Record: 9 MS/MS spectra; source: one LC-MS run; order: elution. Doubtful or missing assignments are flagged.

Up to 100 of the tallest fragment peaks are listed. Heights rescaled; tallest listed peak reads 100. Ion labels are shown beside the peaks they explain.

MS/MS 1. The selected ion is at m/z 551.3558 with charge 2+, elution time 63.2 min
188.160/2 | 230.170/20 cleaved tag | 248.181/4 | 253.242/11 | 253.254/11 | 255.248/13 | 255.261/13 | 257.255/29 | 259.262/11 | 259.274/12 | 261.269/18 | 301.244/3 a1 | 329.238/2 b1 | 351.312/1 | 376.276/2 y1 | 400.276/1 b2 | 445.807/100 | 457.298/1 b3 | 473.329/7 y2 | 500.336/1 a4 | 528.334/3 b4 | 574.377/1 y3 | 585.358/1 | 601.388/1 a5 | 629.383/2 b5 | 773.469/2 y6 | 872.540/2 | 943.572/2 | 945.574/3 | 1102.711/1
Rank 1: [TMT6plex]-VAGATPK[TMT6plex]
Confidence in the match: 90%
Mods: a TMT 6/10/11-plex tag on the N-terminus and a TMT 6/10/11-plex tag on K7
Calculated mass: 1100.6959 Da

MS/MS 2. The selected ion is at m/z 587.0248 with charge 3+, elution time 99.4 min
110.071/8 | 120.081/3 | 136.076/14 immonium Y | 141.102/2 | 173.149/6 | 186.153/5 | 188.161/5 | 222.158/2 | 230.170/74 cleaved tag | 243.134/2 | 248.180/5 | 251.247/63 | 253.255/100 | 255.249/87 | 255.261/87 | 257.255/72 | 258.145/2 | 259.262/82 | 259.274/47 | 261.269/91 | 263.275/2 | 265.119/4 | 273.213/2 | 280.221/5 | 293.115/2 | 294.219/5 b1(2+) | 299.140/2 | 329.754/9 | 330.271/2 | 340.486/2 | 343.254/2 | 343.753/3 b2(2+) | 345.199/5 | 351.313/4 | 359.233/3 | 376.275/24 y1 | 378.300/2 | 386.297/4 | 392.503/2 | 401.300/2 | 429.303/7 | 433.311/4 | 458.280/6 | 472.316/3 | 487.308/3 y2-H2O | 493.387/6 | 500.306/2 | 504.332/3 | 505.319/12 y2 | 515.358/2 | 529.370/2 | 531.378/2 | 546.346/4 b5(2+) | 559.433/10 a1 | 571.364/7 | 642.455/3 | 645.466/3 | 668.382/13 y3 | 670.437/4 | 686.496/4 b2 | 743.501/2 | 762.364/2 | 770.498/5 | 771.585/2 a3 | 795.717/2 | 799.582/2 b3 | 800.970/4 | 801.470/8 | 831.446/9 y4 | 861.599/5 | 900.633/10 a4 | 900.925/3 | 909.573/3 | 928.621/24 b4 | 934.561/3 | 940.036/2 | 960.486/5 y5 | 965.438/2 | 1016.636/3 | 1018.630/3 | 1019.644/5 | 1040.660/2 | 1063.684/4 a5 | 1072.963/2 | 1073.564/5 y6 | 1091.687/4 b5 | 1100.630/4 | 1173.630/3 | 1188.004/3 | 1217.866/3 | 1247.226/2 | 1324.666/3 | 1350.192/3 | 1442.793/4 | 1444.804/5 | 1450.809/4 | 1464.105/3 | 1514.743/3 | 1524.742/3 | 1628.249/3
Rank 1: [TMT6plex]-K[TMT6plex]VLEYYEK[TMT6plex]
Confidence in the match: 90%
Mods: a TMT 6/10/11-plex tag on the N-terminus, a TMT 6/10/11-plex tag on K1 and a TMT 6/10/11-plex tag on K8
Calculated mass: 1758.0536 Da
Organism: Mytilus galloprovincialis

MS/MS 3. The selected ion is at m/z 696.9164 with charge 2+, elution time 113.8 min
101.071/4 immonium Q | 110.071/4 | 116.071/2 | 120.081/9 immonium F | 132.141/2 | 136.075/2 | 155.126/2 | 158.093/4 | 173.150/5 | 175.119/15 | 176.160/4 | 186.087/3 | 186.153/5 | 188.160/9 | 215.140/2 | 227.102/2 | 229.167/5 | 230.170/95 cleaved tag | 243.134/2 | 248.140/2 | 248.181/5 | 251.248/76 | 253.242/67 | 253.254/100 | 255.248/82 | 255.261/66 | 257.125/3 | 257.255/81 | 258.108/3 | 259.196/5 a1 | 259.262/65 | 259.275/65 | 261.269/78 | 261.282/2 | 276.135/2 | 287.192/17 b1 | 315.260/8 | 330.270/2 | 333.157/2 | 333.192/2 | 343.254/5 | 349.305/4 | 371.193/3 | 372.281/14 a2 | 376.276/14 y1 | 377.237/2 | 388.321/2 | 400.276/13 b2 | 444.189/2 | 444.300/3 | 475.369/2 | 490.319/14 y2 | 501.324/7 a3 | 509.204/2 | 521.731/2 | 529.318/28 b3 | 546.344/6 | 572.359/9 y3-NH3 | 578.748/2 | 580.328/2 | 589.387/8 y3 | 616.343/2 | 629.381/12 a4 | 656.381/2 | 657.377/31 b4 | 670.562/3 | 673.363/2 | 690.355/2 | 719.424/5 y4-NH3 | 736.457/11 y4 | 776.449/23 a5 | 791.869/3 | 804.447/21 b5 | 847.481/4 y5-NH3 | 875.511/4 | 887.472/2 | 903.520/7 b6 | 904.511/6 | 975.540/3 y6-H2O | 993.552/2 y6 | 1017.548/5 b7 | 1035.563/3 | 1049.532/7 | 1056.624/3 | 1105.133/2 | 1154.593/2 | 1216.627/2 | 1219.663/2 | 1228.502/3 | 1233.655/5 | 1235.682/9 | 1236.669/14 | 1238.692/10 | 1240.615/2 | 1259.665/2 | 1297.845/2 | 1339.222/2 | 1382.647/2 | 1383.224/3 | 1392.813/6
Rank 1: [TMT6plex]-GLEQFVNK[TMT6plex]
Confidence in the match: 99%
Mods: a TMT 6/10/11-plex tag on the N-terminus and a TMT 6/10/11-plex tag on K8
Calculated mass: 1391.8178 Da
Organism: Mytilus galloprovincialis

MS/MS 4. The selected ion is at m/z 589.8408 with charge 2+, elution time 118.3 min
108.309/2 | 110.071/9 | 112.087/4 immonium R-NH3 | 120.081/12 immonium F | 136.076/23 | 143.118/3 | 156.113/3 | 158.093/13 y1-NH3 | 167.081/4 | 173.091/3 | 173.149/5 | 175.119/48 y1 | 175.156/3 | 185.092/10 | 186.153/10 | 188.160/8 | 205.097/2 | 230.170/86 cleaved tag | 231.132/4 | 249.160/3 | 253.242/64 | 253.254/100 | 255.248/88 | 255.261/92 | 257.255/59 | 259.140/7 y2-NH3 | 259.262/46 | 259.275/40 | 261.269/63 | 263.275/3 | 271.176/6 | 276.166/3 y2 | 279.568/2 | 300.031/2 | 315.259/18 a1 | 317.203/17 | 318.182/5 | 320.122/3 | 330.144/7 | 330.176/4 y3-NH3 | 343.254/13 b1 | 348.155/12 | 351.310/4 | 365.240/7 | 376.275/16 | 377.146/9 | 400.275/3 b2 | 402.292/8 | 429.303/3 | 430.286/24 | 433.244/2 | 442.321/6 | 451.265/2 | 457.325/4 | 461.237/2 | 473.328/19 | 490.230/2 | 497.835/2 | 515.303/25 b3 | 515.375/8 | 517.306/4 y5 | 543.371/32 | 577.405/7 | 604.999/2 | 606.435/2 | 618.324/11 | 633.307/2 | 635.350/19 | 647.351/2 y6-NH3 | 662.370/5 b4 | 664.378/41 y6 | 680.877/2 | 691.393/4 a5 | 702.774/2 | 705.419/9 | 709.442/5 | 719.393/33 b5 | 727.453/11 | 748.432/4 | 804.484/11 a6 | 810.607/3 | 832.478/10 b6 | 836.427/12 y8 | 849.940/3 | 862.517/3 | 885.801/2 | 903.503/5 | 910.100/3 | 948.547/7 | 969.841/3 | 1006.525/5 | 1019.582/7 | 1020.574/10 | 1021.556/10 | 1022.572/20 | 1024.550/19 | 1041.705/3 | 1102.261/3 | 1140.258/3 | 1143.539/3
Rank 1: [TMT6plex]-IGDFGLATR
Confidence in the match: 99%
Mods: a TMT 6/10/11-plex tag on the N-terminus
Calculated mass: 1177.6658 Da
Organism: Mytilus galloprovincialis
Likely co-fragmented peptide: [TMT6plex]-SLIPSYIR, charge 2, m/z 589.36; its peaks: 430.286 -> b2, 451.265 -> y3, 543.371 -> b3, 635.350 -> y5, 727.453 -> b5, 748.432 -> y6

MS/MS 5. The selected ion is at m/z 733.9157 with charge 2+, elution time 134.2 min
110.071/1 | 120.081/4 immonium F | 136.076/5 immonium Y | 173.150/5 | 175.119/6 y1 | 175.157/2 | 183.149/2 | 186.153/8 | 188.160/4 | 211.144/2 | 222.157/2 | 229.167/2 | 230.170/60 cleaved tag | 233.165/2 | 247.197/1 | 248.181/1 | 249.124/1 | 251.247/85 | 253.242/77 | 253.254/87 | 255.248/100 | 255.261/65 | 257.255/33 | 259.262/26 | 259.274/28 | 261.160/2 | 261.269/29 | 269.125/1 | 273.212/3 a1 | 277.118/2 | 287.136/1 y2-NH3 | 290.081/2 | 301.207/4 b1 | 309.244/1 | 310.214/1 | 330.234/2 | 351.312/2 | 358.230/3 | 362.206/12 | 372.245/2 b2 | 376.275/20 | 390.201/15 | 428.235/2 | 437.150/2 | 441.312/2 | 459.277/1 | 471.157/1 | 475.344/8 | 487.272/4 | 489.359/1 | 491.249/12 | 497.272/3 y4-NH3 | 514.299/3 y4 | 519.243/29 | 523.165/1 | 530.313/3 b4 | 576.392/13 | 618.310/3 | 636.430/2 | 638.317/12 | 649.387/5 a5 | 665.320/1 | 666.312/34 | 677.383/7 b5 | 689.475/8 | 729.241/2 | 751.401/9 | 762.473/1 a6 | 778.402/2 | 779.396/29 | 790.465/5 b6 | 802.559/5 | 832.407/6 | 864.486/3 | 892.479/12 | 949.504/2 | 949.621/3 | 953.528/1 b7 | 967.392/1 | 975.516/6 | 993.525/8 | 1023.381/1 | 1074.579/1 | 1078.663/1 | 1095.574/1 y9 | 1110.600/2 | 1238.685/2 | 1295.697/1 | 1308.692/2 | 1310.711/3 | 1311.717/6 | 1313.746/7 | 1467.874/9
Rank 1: [TMT6plex]-AATGFLYPLER
Confidence in the match: 90%
Mods: a TMT 6/10/11-plex tag on the N-terminus
Calculated mass: 1465.8132 Da

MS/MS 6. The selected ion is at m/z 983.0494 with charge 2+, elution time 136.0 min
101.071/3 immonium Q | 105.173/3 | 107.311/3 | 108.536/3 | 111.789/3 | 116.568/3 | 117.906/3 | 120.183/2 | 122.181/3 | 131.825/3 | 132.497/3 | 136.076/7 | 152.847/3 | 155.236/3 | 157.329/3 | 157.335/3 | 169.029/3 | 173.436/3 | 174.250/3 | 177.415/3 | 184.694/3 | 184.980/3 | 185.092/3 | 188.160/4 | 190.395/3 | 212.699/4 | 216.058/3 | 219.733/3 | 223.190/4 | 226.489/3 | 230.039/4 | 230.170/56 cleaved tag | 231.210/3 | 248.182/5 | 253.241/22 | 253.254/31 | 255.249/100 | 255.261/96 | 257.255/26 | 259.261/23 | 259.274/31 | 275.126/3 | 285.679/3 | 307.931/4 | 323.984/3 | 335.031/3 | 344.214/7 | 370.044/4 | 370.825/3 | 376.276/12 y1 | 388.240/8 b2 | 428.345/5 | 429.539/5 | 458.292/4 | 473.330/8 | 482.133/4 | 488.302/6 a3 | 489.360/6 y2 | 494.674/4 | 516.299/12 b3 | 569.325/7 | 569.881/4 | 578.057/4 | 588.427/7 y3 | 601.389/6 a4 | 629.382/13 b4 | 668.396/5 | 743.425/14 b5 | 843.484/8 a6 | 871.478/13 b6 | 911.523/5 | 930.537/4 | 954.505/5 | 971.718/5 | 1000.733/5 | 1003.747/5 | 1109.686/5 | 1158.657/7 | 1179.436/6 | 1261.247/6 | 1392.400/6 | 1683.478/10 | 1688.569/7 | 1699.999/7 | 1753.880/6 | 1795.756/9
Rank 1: [TMT6plex]-GTQLNQM[Oxidation]MIDVLK[TMT6plex]
Confidence in the match: 50%
Could also be: [TMT6plex]-GTQLNQMM[Oxidation]IDVLK[TMT6plex] - 40%
Localization is not certain.
Organism: Mytilus galloprovincialis

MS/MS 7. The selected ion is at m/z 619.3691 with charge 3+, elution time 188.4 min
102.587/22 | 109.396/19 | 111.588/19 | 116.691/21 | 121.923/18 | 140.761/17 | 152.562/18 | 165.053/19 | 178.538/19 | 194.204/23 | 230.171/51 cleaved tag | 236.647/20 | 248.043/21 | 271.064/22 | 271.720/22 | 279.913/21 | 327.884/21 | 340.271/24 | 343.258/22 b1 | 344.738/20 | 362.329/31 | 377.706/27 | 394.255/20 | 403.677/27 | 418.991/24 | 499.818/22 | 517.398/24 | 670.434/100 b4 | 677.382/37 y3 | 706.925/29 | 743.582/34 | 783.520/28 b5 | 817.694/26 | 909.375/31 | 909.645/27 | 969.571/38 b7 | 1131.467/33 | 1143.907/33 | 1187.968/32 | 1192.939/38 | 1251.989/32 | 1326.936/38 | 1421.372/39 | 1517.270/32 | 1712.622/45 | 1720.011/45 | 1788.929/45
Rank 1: [TMT6plex]-ILVDIEGLPWDK[TMT6plex]
Confidence in the match: 90%
Mods: a TMT 6/10/11-plex tag on the N-terminus and a TMT 6/10/11-plex tag on K12
Calculated mass: 1855.0861 Da
Organism: Mytilus galloprovincialis

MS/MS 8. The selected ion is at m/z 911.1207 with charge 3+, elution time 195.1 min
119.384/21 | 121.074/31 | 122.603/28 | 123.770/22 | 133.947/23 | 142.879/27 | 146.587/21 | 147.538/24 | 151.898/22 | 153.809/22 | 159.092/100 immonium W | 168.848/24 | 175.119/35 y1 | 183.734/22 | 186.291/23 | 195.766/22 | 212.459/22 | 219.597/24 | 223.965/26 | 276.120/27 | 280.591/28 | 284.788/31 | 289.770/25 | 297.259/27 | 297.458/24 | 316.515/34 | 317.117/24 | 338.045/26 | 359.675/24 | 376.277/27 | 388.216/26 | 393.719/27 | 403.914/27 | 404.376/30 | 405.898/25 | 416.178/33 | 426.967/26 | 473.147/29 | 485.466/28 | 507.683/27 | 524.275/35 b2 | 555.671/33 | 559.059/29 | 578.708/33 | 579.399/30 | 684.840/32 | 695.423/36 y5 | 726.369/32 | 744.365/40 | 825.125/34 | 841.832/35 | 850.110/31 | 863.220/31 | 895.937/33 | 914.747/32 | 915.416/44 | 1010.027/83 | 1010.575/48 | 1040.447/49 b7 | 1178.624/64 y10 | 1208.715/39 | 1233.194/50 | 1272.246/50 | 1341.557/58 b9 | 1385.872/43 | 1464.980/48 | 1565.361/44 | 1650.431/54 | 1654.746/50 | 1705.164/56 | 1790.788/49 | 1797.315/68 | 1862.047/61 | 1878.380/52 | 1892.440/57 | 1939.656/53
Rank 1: [TMT6plex]-MYTEDGNWDLVGNNTPIFFIR
Confidence in the match: 90%
Mods: a TMT 6/10/11-plex tag on the N-terminus
Calculated mass: 2730.3315 Da

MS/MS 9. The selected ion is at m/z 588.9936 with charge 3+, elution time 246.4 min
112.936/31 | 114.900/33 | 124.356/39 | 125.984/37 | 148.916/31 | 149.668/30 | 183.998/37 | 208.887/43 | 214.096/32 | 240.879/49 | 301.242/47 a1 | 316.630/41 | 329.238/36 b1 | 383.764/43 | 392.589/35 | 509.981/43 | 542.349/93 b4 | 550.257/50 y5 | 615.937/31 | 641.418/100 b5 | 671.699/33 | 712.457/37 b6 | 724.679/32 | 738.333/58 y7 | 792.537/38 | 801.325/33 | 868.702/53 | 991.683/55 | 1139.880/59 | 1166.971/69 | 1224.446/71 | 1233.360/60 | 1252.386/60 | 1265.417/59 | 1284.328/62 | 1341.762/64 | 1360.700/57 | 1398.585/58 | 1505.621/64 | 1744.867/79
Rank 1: [TMT6plex]-VVGGVATTISTSSSNR
Confidence in the match: 90%
Mods: a TMT 6/10/11-plex tag on the N-terminus
Calculated mass: 1763.9580 Da
Organism: Mytilus galloprovincialis

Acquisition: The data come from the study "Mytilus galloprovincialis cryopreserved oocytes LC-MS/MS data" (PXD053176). This one is from Mytilus galloprovincialis. The sample: material: oocytes; multiplexed conditions: seawater control, DMSO 1.5 M, ethylene glycol 1.5 M, each cryoprotectant with flash freezing or monitored slow freezing; fraction: 6. The digestion used trypsin. Measurements were performed with LTQ Orbitrap Elite as the instrument.